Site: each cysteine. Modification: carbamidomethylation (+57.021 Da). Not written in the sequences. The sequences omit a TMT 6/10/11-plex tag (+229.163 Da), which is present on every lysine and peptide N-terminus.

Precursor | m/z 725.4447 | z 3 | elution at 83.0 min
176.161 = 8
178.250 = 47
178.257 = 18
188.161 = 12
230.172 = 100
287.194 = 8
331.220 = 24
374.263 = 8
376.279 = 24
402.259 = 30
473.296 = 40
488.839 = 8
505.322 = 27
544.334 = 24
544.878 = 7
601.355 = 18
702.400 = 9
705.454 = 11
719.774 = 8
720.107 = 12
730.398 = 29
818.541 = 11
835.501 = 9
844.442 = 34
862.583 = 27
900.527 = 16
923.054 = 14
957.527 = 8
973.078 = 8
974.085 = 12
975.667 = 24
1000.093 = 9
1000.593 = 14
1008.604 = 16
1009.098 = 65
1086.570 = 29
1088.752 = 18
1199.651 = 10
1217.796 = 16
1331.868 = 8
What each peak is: 376.279: y1 | 505.322: y2 | 862.583: y3 | 975.667: y4 | 1088.752: y5 | 544.878: y5^2 | 1217.796: y6 | 331.220: b1 | 402.259: b2 | 473.296: b3 | 544.334: b4 | 601.355: b5 | 730.398: b6 | 844.442: b7 | 957.527: b8 | 1086.570: b9 | 1199.651: b10 | 835.501: b12^2 | 374.263: a2 | 702.400: a6 | 719.774: prec-17^3 | 230.172: whole tag | 720.107: prec-17^3 M+1
Call: TAAAGENIELIKEK (prob. 0.99)
Explained intensity: 65%; Bond coverage: 13 of 13; Protein match: Chaperone protein DnaK (dnaK, B8FUN4); Taxon: Desulfitobacterium hafniense; Neutral mass: 2173.312 Da; Order not fixed by the main ion series: none

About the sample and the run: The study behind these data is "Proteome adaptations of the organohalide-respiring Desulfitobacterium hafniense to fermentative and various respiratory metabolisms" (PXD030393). The sample was prepared from Desulfitobacterium hafniense DCB-2. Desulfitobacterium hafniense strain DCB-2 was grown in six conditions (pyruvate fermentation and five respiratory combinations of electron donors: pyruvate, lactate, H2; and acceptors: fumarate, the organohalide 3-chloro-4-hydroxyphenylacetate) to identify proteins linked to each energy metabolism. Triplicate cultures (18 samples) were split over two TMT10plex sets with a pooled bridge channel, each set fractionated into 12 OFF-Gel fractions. Sample details: strain: DCB-2; material: cells; extract: OFF-Gel peptide fraction; fraction: 03. Protein cleavage by trypsin. Acquisition: HCD on Orbitrap Fusion Lumos.